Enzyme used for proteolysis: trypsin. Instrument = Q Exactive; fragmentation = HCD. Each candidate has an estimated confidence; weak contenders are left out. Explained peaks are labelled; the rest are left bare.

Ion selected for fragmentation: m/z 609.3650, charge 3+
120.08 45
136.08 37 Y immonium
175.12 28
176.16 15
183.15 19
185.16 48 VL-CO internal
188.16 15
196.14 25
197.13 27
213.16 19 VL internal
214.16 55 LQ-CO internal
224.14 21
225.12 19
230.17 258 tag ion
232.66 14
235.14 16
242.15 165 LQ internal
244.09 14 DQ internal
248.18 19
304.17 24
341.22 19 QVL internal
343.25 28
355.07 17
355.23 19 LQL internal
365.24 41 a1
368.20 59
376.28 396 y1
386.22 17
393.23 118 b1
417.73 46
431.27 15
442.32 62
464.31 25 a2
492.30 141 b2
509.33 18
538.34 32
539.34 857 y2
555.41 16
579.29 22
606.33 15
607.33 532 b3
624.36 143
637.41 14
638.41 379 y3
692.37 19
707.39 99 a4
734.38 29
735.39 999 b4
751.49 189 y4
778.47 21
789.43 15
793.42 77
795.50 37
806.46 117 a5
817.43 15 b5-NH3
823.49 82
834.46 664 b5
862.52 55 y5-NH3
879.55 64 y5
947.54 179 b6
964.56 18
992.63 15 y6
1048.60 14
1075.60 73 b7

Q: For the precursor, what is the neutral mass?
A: Taking the proton mass 1.00728 off the m/z and then multiplying by 3 gives 1825.073 Da.

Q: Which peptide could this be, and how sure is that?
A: (tmt)-YVDQVLQLVYK(tmt)
ID confidence: almost certain

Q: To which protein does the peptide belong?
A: Cation-independent mannose-6-phosphate receptor (IGF2R, P11717), residues 1583 to 1593.

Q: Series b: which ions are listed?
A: b1, b2, b3, b4, b5, b6 and b7.

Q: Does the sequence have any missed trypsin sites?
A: No site was missed.